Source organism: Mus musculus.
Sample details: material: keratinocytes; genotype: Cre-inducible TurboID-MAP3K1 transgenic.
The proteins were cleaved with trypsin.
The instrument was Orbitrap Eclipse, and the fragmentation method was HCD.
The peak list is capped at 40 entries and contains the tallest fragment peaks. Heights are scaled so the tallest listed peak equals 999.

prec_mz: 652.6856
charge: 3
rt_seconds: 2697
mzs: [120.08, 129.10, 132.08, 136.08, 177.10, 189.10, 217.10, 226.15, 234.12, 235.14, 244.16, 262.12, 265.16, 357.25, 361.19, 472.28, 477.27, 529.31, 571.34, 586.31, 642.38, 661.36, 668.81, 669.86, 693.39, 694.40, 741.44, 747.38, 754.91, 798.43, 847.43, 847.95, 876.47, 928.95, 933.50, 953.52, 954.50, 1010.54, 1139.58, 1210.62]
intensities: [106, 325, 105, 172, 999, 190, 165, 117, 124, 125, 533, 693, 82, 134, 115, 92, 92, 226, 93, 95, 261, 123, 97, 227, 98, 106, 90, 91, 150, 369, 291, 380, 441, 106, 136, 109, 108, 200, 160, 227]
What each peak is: 177.10 a1 | 262.12 b2 | 244.16 y2 | 876.47 y18²⁺ | 847.95 b17-H2O²⁺ | 798.43 y16²⁺ | 129.10 y1-H2O | 642.38 y6 | 669.86 y13²⁺ | 1210.62 y12 | 1010.54 y10 | 1139.58 y11 | 754.91 y15²⁺ | 357.25 y3 | 234.12 a2 | 661.36 y13-NH3²⁺ | 226.15 y2-H2O | 361.19 b3 | 953.52 y9 | 120.08 F immonium | 571.34 y5 | 477.27 y9²⁺ | 472.28 y4 | 741.44 y7
Candidates, best first: {"[Carbamidomethyl]-FGVSGIKAEGPDVAVDLPK": "85%"}
Modified residues: carbamidomethylation on the N-terminus
Elemental formula: C88H142N22O28
Calculated mass: 1955.0364 Da
Error: -0.7 ppm
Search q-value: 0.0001
Organism: Mus musculus
Precursor neutral mass: 1955.035 Da
Order not shown by the fragments: G5-I6, P11-D12, P18-K19